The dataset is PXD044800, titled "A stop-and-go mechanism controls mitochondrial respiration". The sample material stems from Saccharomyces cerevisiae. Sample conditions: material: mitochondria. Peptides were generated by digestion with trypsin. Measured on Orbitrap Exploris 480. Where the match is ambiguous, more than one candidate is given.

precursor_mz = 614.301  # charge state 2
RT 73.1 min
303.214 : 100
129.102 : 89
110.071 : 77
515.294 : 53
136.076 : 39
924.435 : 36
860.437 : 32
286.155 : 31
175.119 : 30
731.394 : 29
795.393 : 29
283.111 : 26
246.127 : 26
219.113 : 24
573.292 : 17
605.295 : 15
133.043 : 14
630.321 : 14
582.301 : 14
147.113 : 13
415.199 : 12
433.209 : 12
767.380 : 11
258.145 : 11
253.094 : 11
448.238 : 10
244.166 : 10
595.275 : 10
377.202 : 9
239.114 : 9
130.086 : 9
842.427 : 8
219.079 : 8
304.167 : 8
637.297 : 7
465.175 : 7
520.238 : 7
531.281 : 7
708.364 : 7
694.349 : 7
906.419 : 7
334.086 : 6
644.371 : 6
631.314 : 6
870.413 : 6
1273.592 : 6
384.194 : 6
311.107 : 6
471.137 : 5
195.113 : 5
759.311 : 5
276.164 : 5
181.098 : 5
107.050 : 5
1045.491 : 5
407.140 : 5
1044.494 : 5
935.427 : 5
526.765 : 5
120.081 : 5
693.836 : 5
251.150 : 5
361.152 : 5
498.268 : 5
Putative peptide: (+27.99)-FKESLM(+15.99)ATEK [0.80]
Neutral mass: 1226.587 Da
Explained peaks: {"y1+": 147.113, "y3+": 377.202, "y4+": 448.238, "y5+": 595.275, "y6+": 708.364, "y7+": 795.393, "y8+": 924.435, "y9++": 526.765, "b2+": 304.167, "b3+": 433.209, "b4+": 520.238, "y1-H2O+": 129.102, "y1-NH3+": 130.086, "y2-H2O+": 258.145, "y5-CH4SO+": 531.281, "y7-CH4SO+": 731.394, "y8-CH4SO+": 860.437, "y8-H2O+": 906.419, "b2-H2O+": 286.155, "b3-H2O+": 415.199, "b8-NH3+": 935.427, "precursor-CH4SO++": 582.301, "precursor-H2O++": 605.295, "imm(F)": 120.081}